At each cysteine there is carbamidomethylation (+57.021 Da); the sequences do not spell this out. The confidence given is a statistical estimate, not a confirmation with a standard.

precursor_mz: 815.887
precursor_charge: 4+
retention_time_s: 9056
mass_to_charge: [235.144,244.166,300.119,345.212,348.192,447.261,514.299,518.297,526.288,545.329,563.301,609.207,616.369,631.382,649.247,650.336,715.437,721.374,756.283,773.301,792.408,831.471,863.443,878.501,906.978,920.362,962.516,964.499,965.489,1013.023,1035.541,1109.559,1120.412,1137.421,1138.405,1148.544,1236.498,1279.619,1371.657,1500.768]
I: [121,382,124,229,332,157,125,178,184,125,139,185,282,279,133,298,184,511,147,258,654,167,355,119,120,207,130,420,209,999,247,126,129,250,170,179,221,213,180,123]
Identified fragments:
244.166	y2 +PK
345.212	y3 +T
545.329	y5 +TV
616.369	y6 +A
715.437	y7 +V
878.501	y8 +Y
1109.559	y10 +CA
1371.657	y12 +DF
906.978	y16++
964.499	y17++ +D
1013.023	y18++ +P
773.301	b6
920.362	b7 +F
1137.421	b9 +CG
1236.498	b10 +V
609.207	b5-NH3
756.283	b6-NH3
1120.412	b9-NH3
300.119	internal PDS
526.288	internal PDSLL
Putative IDs:
1) QHNMDFFCGVPDSLLKDFCAYVATVTPK (confidence 0.99)
Modifications: only the fixed ones; Elemental formula: C146H218N36O43S3; Bonds covered: 14 of 27; Protein match: 2-hydroxyacyl-CoA lyase 2 (NEMVEDRAFT_v1g168076, A7S9N4); Precursor neutral mass: 3259.519 Da

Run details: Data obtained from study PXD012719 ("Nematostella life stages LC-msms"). The sample was prepared from Nematostella vectensis. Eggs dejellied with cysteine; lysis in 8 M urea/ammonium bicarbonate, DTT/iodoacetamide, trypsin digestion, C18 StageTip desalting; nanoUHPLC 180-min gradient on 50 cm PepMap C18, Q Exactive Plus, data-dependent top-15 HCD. Enzyme used for proteolysis: trypsin. Method used for fragmentation: HCD.